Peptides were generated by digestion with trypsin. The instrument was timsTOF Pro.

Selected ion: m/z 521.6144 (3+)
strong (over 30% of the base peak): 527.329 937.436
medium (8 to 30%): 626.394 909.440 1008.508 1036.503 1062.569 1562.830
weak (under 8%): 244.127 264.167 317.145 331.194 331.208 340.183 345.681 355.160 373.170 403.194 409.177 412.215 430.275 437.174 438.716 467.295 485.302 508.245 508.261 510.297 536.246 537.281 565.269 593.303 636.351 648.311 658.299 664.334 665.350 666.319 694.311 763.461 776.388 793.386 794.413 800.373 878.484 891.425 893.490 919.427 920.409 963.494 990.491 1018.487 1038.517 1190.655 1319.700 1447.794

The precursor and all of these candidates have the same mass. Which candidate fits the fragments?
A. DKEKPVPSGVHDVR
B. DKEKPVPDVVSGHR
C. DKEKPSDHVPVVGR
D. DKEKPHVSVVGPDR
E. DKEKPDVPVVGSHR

C: DKEKPSDHVPVVGR. b and y ions matched: 6 for A, 6 for B, 16 for C, 6 for D and 6 for E.

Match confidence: 99%
Ions assigned:
b2: 244.13
y5++: 264.17
y3: 331.21
b3-H2O: 355.16
b3: 373.17
y4: 430.28
int PSDH: 437.17
y5-NH3: 510.30
y5: 527.33
int PSDHV: 536.25
y6: 626.39
y7: 763.46
b7: 800.37
y8: 878.48
a8: 909.44
b8-H2O: 919.43
b8-NH3: 920.41
b8: 937.44
a9: 1008.51
b9-H2O: 1018.49
b9: 1036.50
y10: 1062.57
y11: 1190.66
y12: 1319.70
y13: 1447.79
p: 1562.83